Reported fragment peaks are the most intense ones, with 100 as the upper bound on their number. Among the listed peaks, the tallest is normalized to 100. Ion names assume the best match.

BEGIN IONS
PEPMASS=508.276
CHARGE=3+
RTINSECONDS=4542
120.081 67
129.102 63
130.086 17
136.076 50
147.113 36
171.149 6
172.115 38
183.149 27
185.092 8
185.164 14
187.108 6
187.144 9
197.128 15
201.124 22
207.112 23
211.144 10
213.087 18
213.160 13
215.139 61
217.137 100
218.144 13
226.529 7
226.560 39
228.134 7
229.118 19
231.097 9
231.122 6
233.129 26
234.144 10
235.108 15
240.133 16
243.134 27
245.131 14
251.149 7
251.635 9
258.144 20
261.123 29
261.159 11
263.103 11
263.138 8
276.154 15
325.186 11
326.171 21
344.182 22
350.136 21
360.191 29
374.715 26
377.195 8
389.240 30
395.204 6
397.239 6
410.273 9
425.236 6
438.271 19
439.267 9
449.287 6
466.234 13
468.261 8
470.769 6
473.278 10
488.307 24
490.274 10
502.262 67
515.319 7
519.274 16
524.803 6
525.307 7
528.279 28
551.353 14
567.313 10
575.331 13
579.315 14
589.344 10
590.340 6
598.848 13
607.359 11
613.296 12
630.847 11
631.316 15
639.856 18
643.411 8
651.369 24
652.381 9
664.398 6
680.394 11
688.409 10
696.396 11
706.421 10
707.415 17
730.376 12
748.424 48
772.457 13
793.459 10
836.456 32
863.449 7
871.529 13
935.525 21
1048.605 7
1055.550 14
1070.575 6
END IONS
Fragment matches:
m/z 147.11: y1 +K
m/z 466.23: y4 +TM(ox)A
m/z 579.32: y5 +L
m/z 707.42: y6 +K
m/z 836.46: y7 +E
m/z 935.53: y8 +V
m/z 468.26: y8++
m/z 1048.61: y9 +L
m/z 524.80: y9++
m/z 575.33: y10++ +T
m/z 639.86: y11++ +E
m/z 696.40: y12++ +L
m/z 245.13: b2 +ML
m/z 129.10: y1-H2O
m/z 130.09: y1-NH3
m/z 201.12: y2-NH3
m/z 515.32: y5-CH4SO
m/z 643.41: y6-CH4SO
m/z 772.46: y7-CH4SO
m/z 871.53: y8-CH4SO
m/z 630.85: y11-H2O++
m/z 664.40: y12-CH4SO++
m/z 217.14: a2
m/z 326.17: internal LET-H2O
m/z 344.18: internal LET
m/z 525.31: y9++ M+1
Sequences that fit:
#1 MLETLVEKLTM(ox)AK, highly likely, 90%
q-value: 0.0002 | Protein: Peptidase family protein (Ferpe_1936, H9UEP2) | Taxon: Fervidobacterium pennivorans

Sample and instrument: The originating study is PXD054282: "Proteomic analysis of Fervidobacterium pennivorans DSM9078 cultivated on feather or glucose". Derived from Fervidobacterium pennivorans DSM 9078. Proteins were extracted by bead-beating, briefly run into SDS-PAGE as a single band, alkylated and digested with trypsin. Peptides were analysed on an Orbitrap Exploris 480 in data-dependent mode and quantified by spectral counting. The sample: strain: DSM 9078; genome: CP003260. Proteolysis was carried out with trypsin. The spectra were recorded on Orbitrap Exploris 480.